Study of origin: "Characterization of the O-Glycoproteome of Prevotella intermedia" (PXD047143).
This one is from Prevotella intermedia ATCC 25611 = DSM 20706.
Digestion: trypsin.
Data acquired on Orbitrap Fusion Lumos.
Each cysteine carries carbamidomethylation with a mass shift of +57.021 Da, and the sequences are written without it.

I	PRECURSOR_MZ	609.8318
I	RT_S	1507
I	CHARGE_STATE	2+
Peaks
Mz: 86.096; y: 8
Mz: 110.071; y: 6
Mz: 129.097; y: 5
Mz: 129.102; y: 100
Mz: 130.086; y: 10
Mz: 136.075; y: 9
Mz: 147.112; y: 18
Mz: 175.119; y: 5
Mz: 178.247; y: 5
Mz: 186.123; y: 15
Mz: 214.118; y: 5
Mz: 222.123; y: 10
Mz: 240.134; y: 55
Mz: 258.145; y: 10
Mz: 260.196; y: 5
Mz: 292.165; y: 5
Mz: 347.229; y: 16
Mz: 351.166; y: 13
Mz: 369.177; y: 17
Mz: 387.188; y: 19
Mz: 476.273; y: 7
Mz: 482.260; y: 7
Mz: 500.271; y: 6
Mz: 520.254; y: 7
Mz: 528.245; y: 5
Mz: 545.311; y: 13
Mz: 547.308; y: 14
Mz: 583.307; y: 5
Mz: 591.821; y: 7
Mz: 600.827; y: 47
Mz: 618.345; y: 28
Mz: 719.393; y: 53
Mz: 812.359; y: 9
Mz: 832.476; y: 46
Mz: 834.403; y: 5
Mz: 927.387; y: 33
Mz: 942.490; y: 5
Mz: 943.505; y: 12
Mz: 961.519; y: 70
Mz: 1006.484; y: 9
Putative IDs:
- EKELTAAESLK - very strong, 99%
Mods: none | Molecular formula: C52H91N13O20 | Precursor mass error: -1.1 ppm | Share of listed intensity explained: 78% | Bond coverage: 10 of 10 | Measured neutral mass: 1217.649 Da
Explained peaks:
m/z 147.112: y1 +K
m/z 260.196: y2 +L
m/z 347.229: y3 +S
m/z 476.273: y4 +E
m/z 547.308: y5 +A
m/z 618.345: y6 +A
m/z 719.393: y7 +T
m/z 832.476: y8 +L
m/z 961.519: y9 +E
m/z 545.311: y10 2+ +K
m/z 258.145: b2 +EK
m/z 387.188: b3 +E
m/z 500.271: b4 +L
m/z 129.102: y1-H2O
m/z 130.086: y1-NH3
m/z 943.505: y9-H2O
m/z 240.134: b2-H2O
m/z 369.177: b3-H2O
m/z 482.260: b4-H2O
m/z 583.307: b5-H2O
m/z 600.827: precursor-H2O 2+
m/z 86.096: imm. L/I